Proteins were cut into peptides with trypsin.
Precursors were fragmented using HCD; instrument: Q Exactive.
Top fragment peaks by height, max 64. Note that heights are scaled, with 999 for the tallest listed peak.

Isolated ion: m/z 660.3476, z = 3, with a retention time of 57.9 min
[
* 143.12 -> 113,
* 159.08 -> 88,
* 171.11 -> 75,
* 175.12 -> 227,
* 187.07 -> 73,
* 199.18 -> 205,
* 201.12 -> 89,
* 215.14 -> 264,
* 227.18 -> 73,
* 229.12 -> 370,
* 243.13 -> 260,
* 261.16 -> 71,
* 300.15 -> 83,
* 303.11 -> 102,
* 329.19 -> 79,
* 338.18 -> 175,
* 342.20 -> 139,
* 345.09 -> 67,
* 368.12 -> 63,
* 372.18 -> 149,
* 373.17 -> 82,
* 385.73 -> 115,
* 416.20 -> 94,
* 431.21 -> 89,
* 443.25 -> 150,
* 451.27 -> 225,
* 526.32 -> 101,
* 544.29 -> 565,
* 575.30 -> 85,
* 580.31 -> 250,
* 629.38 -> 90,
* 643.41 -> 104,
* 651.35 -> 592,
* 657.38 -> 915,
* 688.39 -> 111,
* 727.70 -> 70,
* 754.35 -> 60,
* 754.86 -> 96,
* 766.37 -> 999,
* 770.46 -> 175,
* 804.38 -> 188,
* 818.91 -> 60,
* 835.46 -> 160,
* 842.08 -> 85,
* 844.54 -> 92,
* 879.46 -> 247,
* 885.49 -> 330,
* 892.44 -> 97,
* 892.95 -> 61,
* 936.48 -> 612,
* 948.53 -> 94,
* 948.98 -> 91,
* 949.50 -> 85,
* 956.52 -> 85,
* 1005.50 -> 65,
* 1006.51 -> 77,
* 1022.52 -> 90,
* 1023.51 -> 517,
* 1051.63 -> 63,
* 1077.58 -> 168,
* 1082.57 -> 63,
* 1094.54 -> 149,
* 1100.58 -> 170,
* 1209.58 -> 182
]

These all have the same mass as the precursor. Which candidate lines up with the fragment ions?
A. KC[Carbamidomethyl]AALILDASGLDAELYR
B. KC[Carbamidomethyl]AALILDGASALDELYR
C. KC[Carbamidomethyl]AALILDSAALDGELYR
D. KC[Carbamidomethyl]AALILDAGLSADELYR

Select A (KC[Carbamidomethyl]AALILDASGLDAELYR).

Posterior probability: 0.99
Interpreted peaks: int GL-CO = 143.12, int AS = 159.08, int GL = 171.11, y1 = 175.12, int DA = 187.07, int LI-CO = 199.18, int LD-CO = 201.12, int LI = 227.18, int LD = 229.12, int LDA = 300.15, int C[Carbamidomethyl]AA = 303.11, b6^2 = 329.19, y2 = 338.18, int ILD = 342.20, int SGLD = 373.17, b7^2 = 385.73, int C[Carbamidomethyl]AAL = 416.20, b4 = 431.21, b8^2 = 443.25, y3 = 451.27, b5 = 544.29, y4 = 580.31, a6 = 629.38, y5 = 651.35, b6 = 657.38, y6 = 766.37, b7 = 770.46, y7 = 879.46, b8 = 885.49, y8 = 936.48, b9 = 956.52, y9-H2O = 1005.50, y9-H2O+i = 1006.51, y9 = 1023.51, b11-H2O = 1082.57, y10 = 1094.54, b11 = 1100.58, y11 = 1209.58
Apparently also in the isolation window: LEELFLVEAEK (2+, m/z 660.36): b2 = 243.13, b3 = 372.18, y5 = 575.30, y6 = 688.39, y7 = 835.46, y9 = 1077.58